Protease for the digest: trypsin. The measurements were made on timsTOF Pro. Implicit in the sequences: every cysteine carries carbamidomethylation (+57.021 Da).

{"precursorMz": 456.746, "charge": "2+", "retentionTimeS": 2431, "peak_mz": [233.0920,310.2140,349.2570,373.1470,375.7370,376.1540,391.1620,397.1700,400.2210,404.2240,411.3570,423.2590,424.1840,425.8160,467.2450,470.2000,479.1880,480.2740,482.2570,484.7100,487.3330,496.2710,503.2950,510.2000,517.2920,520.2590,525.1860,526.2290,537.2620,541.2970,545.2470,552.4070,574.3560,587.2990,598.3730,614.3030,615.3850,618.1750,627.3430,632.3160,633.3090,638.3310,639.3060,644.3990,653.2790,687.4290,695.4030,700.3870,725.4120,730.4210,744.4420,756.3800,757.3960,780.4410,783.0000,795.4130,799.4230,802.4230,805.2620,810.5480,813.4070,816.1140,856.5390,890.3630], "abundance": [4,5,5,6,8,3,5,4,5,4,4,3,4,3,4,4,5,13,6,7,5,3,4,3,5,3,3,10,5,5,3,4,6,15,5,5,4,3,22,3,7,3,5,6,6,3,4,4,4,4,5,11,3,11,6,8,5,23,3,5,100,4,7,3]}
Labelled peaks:
mz,ion
423.2590,y3
480.2740,y4
627.3430,y5
756.3800,y6
813.4070,y7
653.2790,b6
795.4130,y7-18
Plausible peptides:
1) VGEFGYLK	very high, 99%
Modified residues: none; Formula: C44H65N9O12; Calculated monoisotopic mass: 911.4753 Da; Backbone bonds with an ion: 6 of 7; Observed mass: 911.477 Da; Residues the ladder does not order: L7-K8